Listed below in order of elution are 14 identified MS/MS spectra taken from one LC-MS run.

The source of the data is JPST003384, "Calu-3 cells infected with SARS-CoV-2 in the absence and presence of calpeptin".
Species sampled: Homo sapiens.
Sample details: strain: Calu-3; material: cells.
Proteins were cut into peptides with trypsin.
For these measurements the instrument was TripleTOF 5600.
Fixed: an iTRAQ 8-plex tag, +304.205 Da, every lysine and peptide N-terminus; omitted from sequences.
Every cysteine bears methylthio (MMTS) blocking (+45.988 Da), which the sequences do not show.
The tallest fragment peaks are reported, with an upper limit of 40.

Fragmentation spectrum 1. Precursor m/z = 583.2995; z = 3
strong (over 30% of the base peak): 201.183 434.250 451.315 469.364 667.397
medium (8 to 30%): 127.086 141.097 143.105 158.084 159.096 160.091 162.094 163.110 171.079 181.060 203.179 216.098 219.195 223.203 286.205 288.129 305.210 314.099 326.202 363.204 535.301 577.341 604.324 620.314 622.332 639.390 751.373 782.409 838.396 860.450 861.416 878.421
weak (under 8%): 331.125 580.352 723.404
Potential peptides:
- ETSESQDSEK (confidence 99%)
PTMs: only the fixed ones
Chemical formula: C57[13C]14H118N18[15N]2O30
Monoisotopic mass: 1746.8733 Da
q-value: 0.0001
Protein: Small ribosomal subunit protein mS31 (MRPS31, Q92665)
Organism: Homo sapiens
Observed mass: 1746.877 Da
Residues the ladder does not order: none
Annotated peaks: y1 (451.315), y2 (580.352), y3 (667.397), y4 (782.409), b1 (434.250), b2 (535.301), b3 (622.332), b4 (751.373), b5 (838.396), b3-18 (604.324), int(SQD) (331.125), intact tag (305.210)

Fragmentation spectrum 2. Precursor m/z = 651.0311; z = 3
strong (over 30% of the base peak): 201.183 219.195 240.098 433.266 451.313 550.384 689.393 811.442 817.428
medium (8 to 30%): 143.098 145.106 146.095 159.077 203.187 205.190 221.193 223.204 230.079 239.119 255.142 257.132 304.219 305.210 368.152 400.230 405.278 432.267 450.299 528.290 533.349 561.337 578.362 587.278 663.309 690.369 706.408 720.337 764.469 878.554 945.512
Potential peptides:
- QQQQQQNDVVK (confidence 99%)
PTMs: only the fixed ones
Chemical formula: C68[13C]14H139N25[15N]2O27
Monoisotopic mass: 1950.0744 Da
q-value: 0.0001
Protein: Ras-related protein Rab-35 (RAB35, Q15286)
Organism: Homo sapiens
Observed mass: 1950.071 Da
Residues the ladder does not order: Q6-N7, D8-V9
Annotated peaks: y1 (451.313), y2 (550.384), y4 (764.469), b1 (433.266), b2 (561.337), b3 (689.393), b5 (945.512), y2-17 (533.349), a1 (405.278), intact tag (305.210)

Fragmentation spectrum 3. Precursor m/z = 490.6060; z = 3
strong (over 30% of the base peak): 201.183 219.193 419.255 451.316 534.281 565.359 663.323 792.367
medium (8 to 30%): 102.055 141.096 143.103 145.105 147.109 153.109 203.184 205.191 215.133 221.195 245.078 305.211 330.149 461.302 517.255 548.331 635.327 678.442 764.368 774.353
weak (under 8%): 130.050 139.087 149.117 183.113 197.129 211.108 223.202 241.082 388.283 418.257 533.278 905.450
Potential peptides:
- NDEELNK (confidence 99%)
PTMs: only the fixed ones
Chemical formula: C48[13C]14H104N16[15N]2O22
Monoisotopic mass: 1468.7983 Da
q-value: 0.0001
Observed mass: 1468.796 Da
Residues the ladder does not order: none
Annotated peaks: y1 (451.316), y2 (565.359), y3 (678.442), b1 (419.255), b2 (534.281), b3 (663.323), b4 (792.367), b5 (905.450), y2-17 (548.331), b2-17 (517.255), b4-18 (774.353), a3 (635.327), a4 (764.368), int(DE) (245.078), immonium E (102.055), intact tag (305.211)

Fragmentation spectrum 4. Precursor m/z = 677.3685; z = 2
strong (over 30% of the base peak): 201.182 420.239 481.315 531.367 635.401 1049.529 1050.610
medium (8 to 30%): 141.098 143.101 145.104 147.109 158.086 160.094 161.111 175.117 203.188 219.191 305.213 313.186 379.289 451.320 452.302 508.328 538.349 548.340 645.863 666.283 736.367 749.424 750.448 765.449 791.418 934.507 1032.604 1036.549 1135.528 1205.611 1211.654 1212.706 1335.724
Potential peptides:
- DANSVTSSLR (confidence 90%)
PTMs: only the fixed ones
Chemical formula: C48[13C]7H96N17[15N]O21
Monoisotopic mass: 1352.7203 Da
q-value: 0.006
Protein: eIF5-mimic protein 1 (BZW2, Q9Y6E2)
Organism: Homo sapiens
Observed mass: 1352.722 Da
Residues the ladder does not order: A2-N3, S4-V5, T6-L9
Annotated peaks: y1 (175.117), y7 (749.424), y9 (934.507), b1 (420.239), b5 (791.418), intact tag (305.213)

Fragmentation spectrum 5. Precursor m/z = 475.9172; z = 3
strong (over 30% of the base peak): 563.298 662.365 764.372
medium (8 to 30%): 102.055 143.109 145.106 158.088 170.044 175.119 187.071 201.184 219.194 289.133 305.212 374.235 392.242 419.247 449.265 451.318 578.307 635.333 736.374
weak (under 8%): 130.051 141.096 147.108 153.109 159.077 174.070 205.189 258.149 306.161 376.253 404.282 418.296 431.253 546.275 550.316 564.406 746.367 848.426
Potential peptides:
- SGEGEVSGLMR (confidence 99%)
PTMs: only the fixed ones
Chemical formula: C51[13C]7H100N17[15N]O21S
Monoisotopic mass: 1424.7236 Da
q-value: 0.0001
Protein: Transcription intermediary factor 1-beta (TRIM28, Q13263)
Organism: Homo sapiens
Observed mass: 1424.730 Da
Residues the ladder does not order: S7-G8
Annotated peaks: y1 (175.119), y2 (306.161), y3 (419.247), y5 (563.298), y6 (662.365), y8 (848.426), b1 (392.242), b2 (449.265), b3 (578.307), b4 (635.333), b5 (764.372), y2-17 (289.133), y5-17 (546.275), b2-18 (431.253), b5-18 (746.367), a3 (550.316), a5 (736.374), int(GE-28) (159.077), int(GE) (187.071), immonium E (102.055), intact tag (305.212)

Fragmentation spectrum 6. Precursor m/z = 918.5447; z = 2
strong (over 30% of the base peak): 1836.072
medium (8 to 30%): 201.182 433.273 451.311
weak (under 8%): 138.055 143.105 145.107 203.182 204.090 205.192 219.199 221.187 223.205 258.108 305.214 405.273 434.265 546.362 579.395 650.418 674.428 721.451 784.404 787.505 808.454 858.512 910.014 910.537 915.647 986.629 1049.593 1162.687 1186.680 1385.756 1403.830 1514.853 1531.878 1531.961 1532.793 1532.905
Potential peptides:
- QLQLAQEAAQK (confidence 99%)
PTMs: only the fixed ones
Chemical formula: C66[13C]14H138N22[15N]2O24
Monoisotopic mass: 1835.0726 Da
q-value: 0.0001
Protein: Plectin (PLEC, Q15149)
Organism: Homo sapiens
Observed mass: 1835.075 Da
Residues the ladder does not order: A5-E7, A9-Q10
Annotated peaks: y1 (451.311), y3 (650.418), y4 (721.451), y7 (1049.593), y8 (1162.687), y10 (1403.830), b1 (433.273), b2 (546.362), b3 (674.428), b4 (787.505), b8 (1186.680), b10 (1385.756), a1 (405.273), prec-17(2+) (910.014), intact tag (305.214)

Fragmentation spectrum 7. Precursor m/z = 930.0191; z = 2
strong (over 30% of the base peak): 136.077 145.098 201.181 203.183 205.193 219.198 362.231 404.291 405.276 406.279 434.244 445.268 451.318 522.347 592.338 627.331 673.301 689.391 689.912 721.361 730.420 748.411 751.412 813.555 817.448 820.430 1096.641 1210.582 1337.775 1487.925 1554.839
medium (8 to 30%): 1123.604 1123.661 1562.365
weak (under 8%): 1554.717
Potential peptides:
- TGEEVGFVVDAK (confidence 90%)
PTMs: only the fixed ones
Chemical formula: C69[13C]14H135N19[15N]2O26
Monoisotopic mass: 1858.0298 Da
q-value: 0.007
Protein: Filamin-B (FLNB, O75369)
Organism: Homo sapiens
Observed mass: 1858.024 Da
Residues the ladder does not order: T1-E4, G6-V8, V9-D10
Annotated peaks: y1 (451.318), y2 (522.347), b4 (721.361), b5 (820.430), b8 (1123.604), b2-18 (445.268)

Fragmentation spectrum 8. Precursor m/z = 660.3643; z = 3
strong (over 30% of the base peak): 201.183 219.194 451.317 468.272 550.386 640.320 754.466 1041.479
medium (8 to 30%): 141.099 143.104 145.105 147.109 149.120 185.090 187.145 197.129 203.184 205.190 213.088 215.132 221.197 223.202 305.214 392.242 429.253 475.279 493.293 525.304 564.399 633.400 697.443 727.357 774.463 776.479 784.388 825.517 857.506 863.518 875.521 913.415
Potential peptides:
- YGDSGEQIAGFVK (confidence 99%)
PTMs: only the fixed ones
Chemical formula: C75[13C]14H139N21[15N]2O27
Monoisotopic mass: 1978.0621 Da
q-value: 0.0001
Protein: Lysosomal protective protein (CTSA, P10619)
Organism: Homo sapiens
Observed mass: 1978.071 Da
Residues the ladder does not order: none
Annotated peaks: y1 (451.317), y2 (550.386), y3 (697.443), y4 (754.466), y5 (825.517), b1 (468.272), b2 (525.304), b3 (640.320), b4 (727.357), b5 (784.388), b6 (913.415), b7 (1041.479), intact tag (305.214)

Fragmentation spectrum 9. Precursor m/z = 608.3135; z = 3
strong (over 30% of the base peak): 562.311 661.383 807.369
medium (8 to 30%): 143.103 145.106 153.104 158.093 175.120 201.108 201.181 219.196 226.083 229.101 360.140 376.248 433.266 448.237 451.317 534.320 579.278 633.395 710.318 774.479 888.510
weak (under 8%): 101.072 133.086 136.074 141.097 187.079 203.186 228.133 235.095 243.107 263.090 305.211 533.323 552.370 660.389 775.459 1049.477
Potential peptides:
- AGEVINQPMMMAAR (confidence 99%)
PTMs: only the fixed ones
Chemical formula: C69[13C]7H131N22[15N]O22S3
Monoisotopic mass: 1821.9206 Da
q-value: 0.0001
Protein: Vinculin (VCL, P18206)
Organism: Homo sapiens
Observed mass: 1821.919 Da
Residues the ladder does not order: M11-A13
Annotated peaks: y1 (175.120), y4 (448.237), y5 (579.278), y6 (710.318), y7 (807.369), y9 (1049.477), b1 (376.248), b2 (433.266), b3 (562.311), b4 (661.383), b5 (774.479), b6 (888.510), y1-17 (158.093), a3 (534.320), int(PM-28) (201.108), int(IN) (228.133), int(PM) (229.101), int(MM-28) (235.095), int(MM) (263.090), int(PMM) (360.140), immonium Q (101.072), intact tag (305.211)

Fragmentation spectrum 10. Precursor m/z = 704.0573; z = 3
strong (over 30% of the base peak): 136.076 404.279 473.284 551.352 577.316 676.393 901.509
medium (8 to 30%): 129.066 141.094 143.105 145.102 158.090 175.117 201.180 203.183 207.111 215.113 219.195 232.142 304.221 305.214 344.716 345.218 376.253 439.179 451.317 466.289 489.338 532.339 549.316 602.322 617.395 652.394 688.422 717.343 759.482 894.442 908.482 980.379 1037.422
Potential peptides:
- VFPPDEIEQVSNK (confidence 90%)
PTMs: only the fixed ones
Chemical formula: C81[13C]14H152N22[15N]2O29
Monoisotopic mass: 2109.1567 Da
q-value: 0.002
Protein: Mitochondrial carrier homolog 1 (MTCH1, Q9NZJ7)
Organism: Homo sapiens
Observed mass: 2109.150 Da
Residues the ladder does not order: P3-V10, S11-N12
Annotated peaks: y1 (451.317), y3 (652.394), b1 (404.279), b2 (551.352), intact tag (305.214)

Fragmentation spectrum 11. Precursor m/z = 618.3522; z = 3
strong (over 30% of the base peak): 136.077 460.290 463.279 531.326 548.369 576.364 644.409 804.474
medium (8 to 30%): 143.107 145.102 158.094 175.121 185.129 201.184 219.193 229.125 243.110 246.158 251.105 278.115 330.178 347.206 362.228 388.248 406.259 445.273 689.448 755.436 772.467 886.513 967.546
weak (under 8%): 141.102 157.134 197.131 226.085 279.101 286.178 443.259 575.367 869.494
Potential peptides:
- TGLIDYNQLALTAR (confidence 99%)
PTMs: only the fixed ones
Chemical formula: C75[13C]7H137N22[15N]O25
Monoisotopic mass: 1852.0361 Da
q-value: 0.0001
Protein: Serine hydroxymethyltransferase, mitochondrial (SHMT2, P34897)
Organism: Homo sapiens
Observed mass: 1852.035 Da
Residues the ladder does not order: none
Annotated peaks: y1 (175.121), y2 (246.158), y3 (347.206), y4 (460.290), y5 (531.326), y6 (644.409), y7 (772.467), y8 (886.513), b1 (406.259), b2 (463.279), b3 (576.364), b4 (689.448), b5 (804.474), b6 (967.546), y1-17 (158.094), y3-17 (330.178), y4-17 (443.259), y7-17 (755.436), y8-17 (869.494), b2-18 (445.273), a3 (548.369), int(LA-28) (157.134), int(LA) (185.129), int(NQ) (243.110), int(YN) (278.115), int(ALT) (286.178), immonium Y (136.077)

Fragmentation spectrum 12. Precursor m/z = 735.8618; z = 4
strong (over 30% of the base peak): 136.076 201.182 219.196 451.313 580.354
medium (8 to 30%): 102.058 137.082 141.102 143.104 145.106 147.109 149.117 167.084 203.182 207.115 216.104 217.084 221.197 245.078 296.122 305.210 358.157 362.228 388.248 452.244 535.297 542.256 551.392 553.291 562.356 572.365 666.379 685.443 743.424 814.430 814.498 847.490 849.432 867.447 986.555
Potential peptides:
- M(ox)TLSNPSELDELMSEEAYEK (confidence 90%)
PTMs: oxidation on M1
Chemical formula: C111[13C]14H202N28[15N]2O46S2
Monoisotopic mass: 2939.4241 Da
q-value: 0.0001
Protein: Glycine cleavage system H protein, mitochondrial (GCSH, P23434)
Organism: Homo sapiens
Observed mass: 2939.418 Da
Residues the ladder does not order: S4-N5, P6-A17
Annotated peaks: y1 (451.313), y2 (580.354), y3 (743.424), b1 (452.244), b2 (553.291), b3 (666.379), b5 (867.447), b5-18 (849.432), int(ELD) (358.157), immonium Y (136.076), intact tag (305.210)

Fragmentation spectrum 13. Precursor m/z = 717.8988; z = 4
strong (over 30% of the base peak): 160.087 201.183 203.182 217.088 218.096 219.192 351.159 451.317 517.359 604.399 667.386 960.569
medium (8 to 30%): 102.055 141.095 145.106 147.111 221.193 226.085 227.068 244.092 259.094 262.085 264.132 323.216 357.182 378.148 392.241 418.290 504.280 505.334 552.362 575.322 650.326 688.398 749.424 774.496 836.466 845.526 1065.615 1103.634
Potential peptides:
- SLVLENVTDTAQDIPTTVDTK (confidence 90%)
PTMs: only the fixed ones
Chemical formula: C110[13C]14H210N30[15N]2O44
Monoisotopic mass: 2867.5589 Da
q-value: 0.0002
Protein: Beta/gamma crystallin domain-containing protein 1 (CRYBG1, Q9Y4K1)
Organism: Homo sapiens
Observed mass: 2867.566 Da
Residues the ladder does not order: L4-N6, V7-I14, P15-V18
Annotated peaks: y1 (451.317), y2 (552.362), y3 (667.386), y7 (1065.615), b1 (392.241), b2 (505.334), b3 (604.399), b6 (960.569), y4-17 (749.424), immonium E (102.055)

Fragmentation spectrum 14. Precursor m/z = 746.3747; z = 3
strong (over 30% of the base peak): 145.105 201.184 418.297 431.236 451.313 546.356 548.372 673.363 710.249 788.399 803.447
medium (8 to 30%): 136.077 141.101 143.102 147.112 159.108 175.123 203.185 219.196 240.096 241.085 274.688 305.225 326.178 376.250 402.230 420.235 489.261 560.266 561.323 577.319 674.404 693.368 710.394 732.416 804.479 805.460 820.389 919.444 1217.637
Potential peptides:
- LQQELDDATMDLEQQR (confidence 99%)
PTMs: only the fixed ones
Chemical formula: C85[13C]7H153N26[15N]O35S
Monoisotopic mass: 2236.0948 Da
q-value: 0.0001
Protein: Myosin-14 (MYH14, Q7Z406)
Organism: Homo sapiens
Observed mass: 2236.102 Da
Residues the ladder does not order: L5-A8, L12-E13, Q14-R16
Annotated peaks: y3 (431.236), y5 (673.363), y6 (788.399), y7 (919.444), b1 (418.297), b2 (546.356), b3 (674.404), b4 (803.447), b8 (1217.637)